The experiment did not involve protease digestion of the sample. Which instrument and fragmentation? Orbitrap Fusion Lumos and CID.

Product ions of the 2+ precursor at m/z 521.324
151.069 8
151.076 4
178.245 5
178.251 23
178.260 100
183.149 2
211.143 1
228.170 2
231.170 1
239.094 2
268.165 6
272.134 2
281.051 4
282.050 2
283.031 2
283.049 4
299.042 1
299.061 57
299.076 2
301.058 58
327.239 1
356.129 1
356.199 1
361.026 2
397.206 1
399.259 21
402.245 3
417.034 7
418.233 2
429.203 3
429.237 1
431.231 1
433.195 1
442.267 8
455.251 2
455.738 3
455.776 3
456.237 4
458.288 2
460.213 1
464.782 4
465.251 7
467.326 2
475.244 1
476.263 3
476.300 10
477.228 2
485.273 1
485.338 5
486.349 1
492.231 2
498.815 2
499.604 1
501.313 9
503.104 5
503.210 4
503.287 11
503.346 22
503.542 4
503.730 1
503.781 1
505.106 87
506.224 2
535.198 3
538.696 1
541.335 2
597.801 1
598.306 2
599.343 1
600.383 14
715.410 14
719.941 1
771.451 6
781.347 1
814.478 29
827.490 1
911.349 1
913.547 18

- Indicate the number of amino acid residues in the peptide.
  Length: 9 residues.

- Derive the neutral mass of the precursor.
  The m/z less the proton mass (1.00728), all multiplied by 2, is 1040.633 Da.

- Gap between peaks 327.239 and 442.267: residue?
  A residue mass of 115.027, that of aspartate (D), matches the observed gap of 115.028.

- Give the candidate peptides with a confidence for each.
  KVVDVVRNL 0.99

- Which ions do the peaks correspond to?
  y7 = 814.478, y8 = 913.547, y6 = 715.410, y5 = 600.383, y4 = 501.313, b4 = 442.267, b8(2+) = 455.776, y3 = 402.245, b5 = 541.335, b2 = 228.170, b3 = 327.239, b2-NH3 = 211.143

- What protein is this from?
  Interferon-induced GTP-binding protein Mx1 (MX1, P20591), residues 259 to 267.